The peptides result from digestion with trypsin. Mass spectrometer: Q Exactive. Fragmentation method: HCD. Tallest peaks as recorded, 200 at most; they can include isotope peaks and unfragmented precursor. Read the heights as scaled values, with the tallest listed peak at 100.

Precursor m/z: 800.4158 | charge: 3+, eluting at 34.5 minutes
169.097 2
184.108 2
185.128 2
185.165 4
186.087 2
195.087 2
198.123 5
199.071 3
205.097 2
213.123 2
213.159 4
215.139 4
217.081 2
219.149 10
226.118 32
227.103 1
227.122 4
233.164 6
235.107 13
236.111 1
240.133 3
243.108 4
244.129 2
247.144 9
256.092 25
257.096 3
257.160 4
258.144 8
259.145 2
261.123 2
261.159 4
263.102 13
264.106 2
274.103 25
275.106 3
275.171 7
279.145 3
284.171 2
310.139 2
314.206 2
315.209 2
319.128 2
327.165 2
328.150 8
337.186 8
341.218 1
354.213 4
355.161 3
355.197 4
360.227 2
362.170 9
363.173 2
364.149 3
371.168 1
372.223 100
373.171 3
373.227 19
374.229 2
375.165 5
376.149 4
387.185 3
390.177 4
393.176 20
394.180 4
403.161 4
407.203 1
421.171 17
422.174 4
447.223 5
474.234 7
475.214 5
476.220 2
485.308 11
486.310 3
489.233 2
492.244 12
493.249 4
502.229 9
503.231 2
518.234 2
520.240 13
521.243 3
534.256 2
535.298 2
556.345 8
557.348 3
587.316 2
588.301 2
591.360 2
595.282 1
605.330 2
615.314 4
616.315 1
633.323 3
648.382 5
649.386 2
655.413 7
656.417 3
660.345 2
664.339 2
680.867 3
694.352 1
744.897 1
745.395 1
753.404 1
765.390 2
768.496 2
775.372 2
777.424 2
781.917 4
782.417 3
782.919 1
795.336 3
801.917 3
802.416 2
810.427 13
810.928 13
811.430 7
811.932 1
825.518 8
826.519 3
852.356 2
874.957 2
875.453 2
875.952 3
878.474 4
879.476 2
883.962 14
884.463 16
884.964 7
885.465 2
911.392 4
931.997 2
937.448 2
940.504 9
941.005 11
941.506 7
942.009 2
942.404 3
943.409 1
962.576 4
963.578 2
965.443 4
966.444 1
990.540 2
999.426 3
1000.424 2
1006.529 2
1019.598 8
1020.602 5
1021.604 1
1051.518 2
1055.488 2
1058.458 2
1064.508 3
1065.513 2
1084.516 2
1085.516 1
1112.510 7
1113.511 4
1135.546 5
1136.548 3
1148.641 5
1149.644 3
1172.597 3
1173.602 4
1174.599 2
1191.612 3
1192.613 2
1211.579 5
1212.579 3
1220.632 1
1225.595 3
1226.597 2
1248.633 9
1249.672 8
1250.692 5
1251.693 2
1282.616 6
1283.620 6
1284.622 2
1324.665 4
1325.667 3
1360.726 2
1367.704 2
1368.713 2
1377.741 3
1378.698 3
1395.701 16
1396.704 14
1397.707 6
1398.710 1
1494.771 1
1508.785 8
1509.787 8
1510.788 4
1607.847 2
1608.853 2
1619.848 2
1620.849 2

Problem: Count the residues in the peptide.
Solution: 23 amino acid residues.

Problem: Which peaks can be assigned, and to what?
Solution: 275.171 y2 +QK, 372.223 y3 +P, 485.308 y4 +L, 556.345 y5 +A, 655.413 y6 +V, 768.496 y7 +I, 825.518 y8 +G, 962.576 y9 +H, 1019.598 y10 +G, 1148.641 y11 +E, 1377.741 y13 +QT, 753.404 y14^2+ +Q, 781.917 y15^2+ +G, 1619.848 y16 +G, 810.427 y16^2+, 883.962 y17^2+ +F, 940.504 y18^2+ +I, 274.103 b3 +GTD, 421.171 b4 +F, 520.240 b5 +V, 633.323 b6 +I, 257.160 y2-H2O, 258.144 y2-NH3, 354.213 y3-H2O, 355.197 y3-NH3, 1360.726 y13-NH3, 680.867 y13-NH3^2+, 744.897 y14-NH3^2+, 874.957 y17-H2O^2+, 875.453 y17-NH3^2+, 931.997 y18-NH3^2+, 256.092 b3-H2O, 403.161 b4-H2O, 502.229 b5-H2O, 615.314 b6-H2O, 393.176 a4, 492.244 a5, 605.330 a6, 185.128 int(AL), 185.165 int(VI-CO), 186.087 int(GQ), 198.123 int(PQ-CO), 199.071 int(TD-H2O), 205.097 int(FG), 213.159 int(VI), 217.081 int(TD), 219.149 int(FV-CO), 226.118 int(PQ), 233.164 int(IF-CO), 235.107 int(DF-CO), 243.108 int(GGQ), 247.144 int(FV), 261.159 int(IF), 263.102 int(DF), 341.218 int(GIVA), 360.227 int(FVI), 362.170 int(DFV), 364.149 int(TDF), 371.168 int(GGQQ), 390.177 int(FGGQ), 227.122 int(PQ) iso1, 236.111 int(DF-CO) iso1, 257.096 b3-H2O iso1, 259.145 y2-NH3 iso1, 264.106 int(DF) iso1, 275.106 b3 iso1, 363.173 int(DFV) iso1, 373.227 y3 iso1, 374.229 y3 iso2, 394.180 a4 iso1, 422.174 b4 iso1, 486.310 y4 iso1, 493.249 a5 iso1, 503.231 b5-H2O iso1, 521.243 b5 iso1, 557.348 y5 iso1, 616.315 b6-H2O iso1, 656.417 y6 iso1, 745.395 y14-NH3^2+ iso1, 782.417 y15^2+ iso1, 782.919 y15^2+ iso2, 810.928 y16^2+ iso1, 811.430 y16^2+ iso2, 811.932 y16^2+ iso3, 826.519 y8 iso1, 875.952 y17-NH3^2+ iso1, 884.463 y17^2+ iso1, 884.964 y17^2+ iso2, 885.465 y17^2+ iso3, 941.005 y18^2+ iso1, 941.506 y18^2+ iso2, 942.009 y18^2+ iso3, 963.578 y9 iso1, 1020.602 y10 iso1, 1021.604 y10 iso2, 1149.644 y11 iso1, 1620.849 y16 iso1

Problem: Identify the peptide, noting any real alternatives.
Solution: GTDFVIFGGQQTEGHGIVALPQK
Reliability: high
Probably co-isolated: HGVIMDEEFYEYIDYNVHK [z=3] - 195.087 b2, 284.171 y2, 660.345 y5, 775.372 y6, 911.392 b8, 1051.518 y8, 1058.458 b9